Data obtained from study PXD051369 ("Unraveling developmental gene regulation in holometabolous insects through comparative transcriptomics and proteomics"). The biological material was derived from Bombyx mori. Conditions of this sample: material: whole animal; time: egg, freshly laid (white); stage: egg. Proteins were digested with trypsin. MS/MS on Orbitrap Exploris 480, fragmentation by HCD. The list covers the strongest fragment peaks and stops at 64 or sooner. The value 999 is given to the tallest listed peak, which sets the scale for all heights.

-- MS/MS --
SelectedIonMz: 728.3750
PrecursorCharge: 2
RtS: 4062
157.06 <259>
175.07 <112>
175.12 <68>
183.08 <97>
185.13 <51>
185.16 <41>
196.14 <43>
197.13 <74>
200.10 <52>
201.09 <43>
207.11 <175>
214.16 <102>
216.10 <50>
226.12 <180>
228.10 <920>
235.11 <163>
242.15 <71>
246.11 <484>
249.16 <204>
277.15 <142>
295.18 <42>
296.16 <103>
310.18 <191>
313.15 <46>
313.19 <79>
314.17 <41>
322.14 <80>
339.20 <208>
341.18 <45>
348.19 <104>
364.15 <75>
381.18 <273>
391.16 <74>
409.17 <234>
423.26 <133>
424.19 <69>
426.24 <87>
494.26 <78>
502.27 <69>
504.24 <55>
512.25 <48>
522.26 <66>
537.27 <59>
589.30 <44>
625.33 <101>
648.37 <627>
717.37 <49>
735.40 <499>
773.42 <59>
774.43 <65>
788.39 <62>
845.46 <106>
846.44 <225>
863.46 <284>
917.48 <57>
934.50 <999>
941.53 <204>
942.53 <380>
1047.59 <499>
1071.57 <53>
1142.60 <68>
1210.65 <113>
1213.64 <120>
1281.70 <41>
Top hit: SSAYLAQSPQLYK [99%]
Modified residues: none; Elemental formula: C66H102N16O21; Error: -3.5 ppm; Share of listed intensity explained: 78%; Source protein: Aspartate--tRNA ligase, cytoplasmic (A0A8R2M3E1); Organism: Bombyx mori; Stretches of unproven order: P9-Q10, Y12-K13
Interpreted peaks: 310.18 -> y2 +YK | 423.26 -> y3 +L | 648.37 -> y5 +PQ | 735.40 -> y6 +S | 863.46 -> y7 +Q | 934.50 -> y8 +A | 1047.59 -> y9 +L | 1210.65 -> y10 +Y | 1281.70 -> y11 +A | 175.07 -> b2 +SS | 246.11 -> b3 +A | 409.17 -> b4 +Y | 522.26 -> b5 +L | 845.46 -> y7-H2O | 846.44 -> y7-NH3 | 917.48 -> y8-NH3 | 157.06 -> b2-H2O | 228.10 -> b3-H2O | 504.24 -> b5-H2O | 381.18 -> a4 | 494.26 -> a5 | 185.13 -> LA internal | 200.10 -> AQ internal | 207.11 -> AY-CO internal | 214.16 -> QL-CO internal | 216.10 -> QS internal | 226.12 -> PQ internal | 235.11 -> AY internal | 242.15 -> QL internal | 249.16 -> YL-CO internal | 277.15 -> YL internal | 313.15 -> QSP internal | 322.14 -> SAY internal | 339.20 -> PQL internal | 348.19 -> AYL internal | 426.24 -> SPQL internal | 502.27 -> PQLY internal